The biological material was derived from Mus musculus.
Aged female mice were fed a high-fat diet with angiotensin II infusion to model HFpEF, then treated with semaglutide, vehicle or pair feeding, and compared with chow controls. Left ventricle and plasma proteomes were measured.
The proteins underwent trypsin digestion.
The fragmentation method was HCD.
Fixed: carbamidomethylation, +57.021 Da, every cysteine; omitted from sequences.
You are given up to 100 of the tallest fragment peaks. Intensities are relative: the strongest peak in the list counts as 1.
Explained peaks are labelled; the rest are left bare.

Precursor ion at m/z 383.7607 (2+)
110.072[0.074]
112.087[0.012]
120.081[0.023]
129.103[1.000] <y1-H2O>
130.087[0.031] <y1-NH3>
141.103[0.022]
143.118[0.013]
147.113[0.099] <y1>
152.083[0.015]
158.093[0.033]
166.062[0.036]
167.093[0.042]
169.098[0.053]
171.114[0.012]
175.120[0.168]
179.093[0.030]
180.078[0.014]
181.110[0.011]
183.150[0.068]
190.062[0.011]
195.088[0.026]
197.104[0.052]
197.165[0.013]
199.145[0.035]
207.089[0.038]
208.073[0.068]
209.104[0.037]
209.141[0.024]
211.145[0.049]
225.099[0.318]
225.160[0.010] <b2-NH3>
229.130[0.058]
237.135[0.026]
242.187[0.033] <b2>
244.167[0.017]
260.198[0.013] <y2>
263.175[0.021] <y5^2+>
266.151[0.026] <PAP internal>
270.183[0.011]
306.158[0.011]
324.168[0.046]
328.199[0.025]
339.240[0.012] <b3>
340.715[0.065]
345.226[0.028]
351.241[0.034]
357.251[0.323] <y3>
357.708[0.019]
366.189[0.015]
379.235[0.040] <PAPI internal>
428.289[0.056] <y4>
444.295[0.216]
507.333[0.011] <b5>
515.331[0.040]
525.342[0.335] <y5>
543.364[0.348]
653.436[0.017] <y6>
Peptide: LKPAPIK (0.90)
Modified residues: none; Molecular formula: C37H67N9O8; Precursor error: -5.7 ppm; Cleavages seen: 6 of 6; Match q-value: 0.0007